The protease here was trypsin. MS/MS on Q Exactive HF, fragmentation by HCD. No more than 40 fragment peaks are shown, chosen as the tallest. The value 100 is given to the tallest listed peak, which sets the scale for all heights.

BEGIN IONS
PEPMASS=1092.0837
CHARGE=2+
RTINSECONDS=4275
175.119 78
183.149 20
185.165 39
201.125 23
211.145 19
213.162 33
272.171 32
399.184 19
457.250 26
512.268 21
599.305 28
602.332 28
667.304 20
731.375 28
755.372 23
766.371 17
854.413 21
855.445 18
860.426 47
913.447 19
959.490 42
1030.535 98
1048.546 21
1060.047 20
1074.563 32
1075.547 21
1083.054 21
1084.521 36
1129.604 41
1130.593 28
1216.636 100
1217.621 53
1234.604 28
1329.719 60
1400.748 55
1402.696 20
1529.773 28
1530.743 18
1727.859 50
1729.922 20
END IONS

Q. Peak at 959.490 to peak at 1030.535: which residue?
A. The spacing comes out at 71.045. That corresponds to alanine (A), residue mass 71.037.

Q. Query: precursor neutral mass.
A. With 1.00728 as the proton mass, (m/z − 1.00728) × 2 = 2182.153 Da.

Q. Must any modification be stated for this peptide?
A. The answer is no.

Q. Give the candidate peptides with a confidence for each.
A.
#1 VIENPTEALSVAVEEGLAWR: confident

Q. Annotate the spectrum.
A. 175.12 = y1 | 185.17 = a2 | 201.13 = int. LS | 213.16 = b2 | 512.27 = int. PTEAL | 599.31 = int. PTEALS | 602.33 = y5 | 731.38 = y6 | 766.37 = b7-NH3 | 854.41 = b8 | 855.45 = y16-H2O²⁺ | 860.43 = y7 | 959.49 = y8 | 1030.54 = y9 | 1083.05 = prec-H2O²⁺ | 1129.60 = y10 | 1216.64 = y11 | 1329.72 = y12 | 1400.75 = y13 | 1529.77 = y14

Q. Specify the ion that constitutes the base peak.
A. Assignment for m/z 1216.636: y11, i.e. the last 11 residues (SVAVEEGLAWR), charge 1+.